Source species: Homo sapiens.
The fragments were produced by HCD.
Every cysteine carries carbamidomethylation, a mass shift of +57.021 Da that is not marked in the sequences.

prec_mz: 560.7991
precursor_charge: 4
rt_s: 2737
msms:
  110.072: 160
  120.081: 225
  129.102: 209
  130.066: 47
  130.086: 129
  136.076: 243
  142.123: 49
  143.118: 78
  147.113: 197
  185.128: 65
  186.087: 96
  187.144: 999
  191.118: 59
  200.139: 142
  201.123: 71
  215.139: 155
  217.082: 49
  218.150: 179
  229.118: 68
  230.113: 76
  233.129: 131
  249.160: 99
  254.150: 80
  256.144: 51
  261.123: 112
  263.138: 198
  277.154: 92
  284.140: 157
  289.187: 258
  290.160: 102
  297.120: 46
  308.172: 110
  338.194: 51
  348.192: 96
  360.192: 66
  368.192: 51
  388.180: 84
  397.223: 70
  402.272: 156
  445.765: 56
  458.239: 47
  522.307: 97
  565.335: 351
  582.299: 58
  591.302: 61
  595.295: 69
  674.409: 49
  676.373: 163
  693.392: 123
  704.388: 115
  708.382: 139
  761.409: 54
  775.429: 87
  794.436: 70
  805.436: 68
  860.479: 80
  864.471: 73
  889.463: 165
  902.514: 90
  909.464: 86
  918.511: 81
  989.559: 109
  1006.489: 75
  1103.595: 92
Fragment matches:
147.113: y1 +K
218.150: y2 +A
289.187: y3 +A
402.272: y4 +L
565.335: y5 +Y
693.392: y6 +Q
794.436: y7 +T
909.464: y8 +D
215.139: b2 +TL
522.307: b5 +GLH
805.436: b7 +PW
918.511: b8 +I
989.559: b9 +A
1103.595: b10 +N
129.102: y1-H2O
130.086: y1-NH3
200.139: y2-H2O
201.123: y2-NH3
676.373: y6-NH3
1006.489: y9-H2O
254.150: b3-H2O
187.144: a2
185.128: internal IA
186.087: internal AN
217.082: internal DT
229.118: internal ID
230.113: internal TQ
249.160: internal YL-CO
256.144: internal PW-CO
277.154: internal YL
284.140: internal PW
308.172: internal GLH
348.192: internal YLA
397.223: internal PWI
582.299: internal PWIAN
110.072: Imm-H
136.076: Imm-Y
Candidate: TLGLHPWIANIDDTQYLAAK (confidence 99%)
PTMs: none
Elemental formula: C103H158N26O30
Mass error: +1.6 ppm